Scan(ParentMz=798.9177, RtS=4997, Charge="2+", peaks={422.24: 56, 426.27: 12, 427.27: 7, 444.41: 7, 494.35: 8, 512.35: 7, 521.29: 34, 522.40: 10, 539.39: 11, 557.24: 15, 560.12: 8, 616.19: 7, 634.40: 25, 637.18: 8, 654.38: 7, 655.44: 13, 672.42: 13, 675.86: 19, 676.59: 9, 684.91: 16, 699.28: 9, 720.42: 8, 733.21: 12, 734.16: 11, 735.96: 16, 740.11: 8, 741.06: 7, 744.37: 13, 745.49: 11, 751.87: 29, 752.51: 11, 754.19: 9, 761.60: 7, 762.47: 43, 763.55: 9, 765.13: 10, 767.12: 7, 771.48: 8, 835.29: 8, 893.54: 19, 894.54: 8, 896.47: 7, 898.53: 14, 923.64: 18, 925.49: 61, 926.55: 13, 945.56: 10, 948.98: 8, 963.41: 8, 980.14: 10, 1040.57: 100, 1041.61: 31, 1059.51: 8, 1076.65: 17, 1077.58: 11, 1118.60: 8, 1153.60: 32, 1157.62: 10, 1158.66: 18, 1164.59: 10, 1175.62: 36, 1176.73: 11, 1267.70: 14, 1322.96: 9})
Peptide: LDTNLDYQIVFQK
How sure: 0.99
Mass error: +0.8 ppm
Matched intensity: 62%
Bond coverage: 9 of 12
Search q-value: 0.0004
Source protein: Uncharacterized protein (mhp107, Q601U4)
Position in protein: 766-778
Protein's organism: Mesomycoplasma hyopneumoniae
Observed mass: 1595.821 Da
Order taken from the database: L1-D2, F11-K13
Ion assignments: 1040.57: y8+; 925.49: y7+; 422.24: y3+; 762.47: y6+; 1175.62: b10+; 521.29: y4+; 1153.60: y9+; 1041.61: y8+ iso1; 634.40: y5+; 1158.66: b10-NH3+; 1076.65: b9+; 684.91: y11++; 557.24: b5+; 1267.70: y10+; 926.55: y7+ iso1; 672.42: b6+; 426.27: b4-H2O+; 1176.73: b10+ iso1; 1077.58: b9+ iso1; 539.39: b5-H2O+; 522.40: y4+ iso1; 1157.62: b10-H2O+; 763.55: y6+ iso1; 1059.51: b9-NH3+; 963.41: b8+; 835.29: b7+; 444.41: b4+; 654.38: b6-H2O+

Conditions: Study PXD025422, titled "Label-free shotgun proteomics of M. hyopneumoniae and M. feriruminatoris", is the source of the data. Species in the dataset: Mesomycoplasma hyopneumoniae 232 and Mycoplasma feriruminatoris. Conditions of this sample: strain: 232; material: cells; medium: Hayflick medium without glucose with 0.5% sodium pyruvate; time: 48 h growth. Proteins were digested with trypsin. MS instrument: LTQ Orbitrap Velos | fragmentation: CID. Fragments were measured at unit resolution, so match them within 0.5 m/z.